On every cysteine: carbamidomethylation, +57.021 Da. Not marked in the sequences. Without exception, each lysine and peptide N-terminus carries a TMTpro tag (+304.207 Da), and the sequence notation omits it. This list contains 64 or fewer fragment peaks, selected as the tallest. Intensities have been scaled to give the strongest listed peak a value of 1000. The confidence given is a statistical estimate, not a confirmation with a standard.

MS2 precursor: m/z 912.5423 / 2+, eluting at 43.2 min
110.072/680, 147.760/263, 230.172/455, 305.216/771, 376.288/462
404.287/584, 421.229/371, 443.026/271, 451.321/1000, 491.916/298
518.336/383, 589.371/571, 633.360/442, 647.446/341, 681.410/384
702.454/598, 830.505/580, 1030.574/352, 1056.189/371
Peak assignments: 451.321 = y1 +K | 681.410 = y3 +TE | 404.287 = b1 +V | 518.336 = b2 +N | 589.371 = b3 +A | 702.454 = b4 +L | 830.505 = b5 +Q | 1030.574 = b7 +AE | 376.288 = a1 | 305.216 = intact tag
Interpretation: VNALQAELTEK
Probability: 0.99
Not ruled out: none found
Molecular formula: C68[13C]14H140N16[15N]4O25
Monoisotopic mass: 1823.0650 Da
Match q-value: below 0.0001
Protein's organism: Mus musculus
Order not fixed by the main ion series: A6-E7, T9-E10

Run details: Sample organism: Mus musculus. Recorded for this sample: material: medial prefrontal cortex. Proteolysis was carried out with trypsin. The instrument was Orbitrap Fusion Lumos.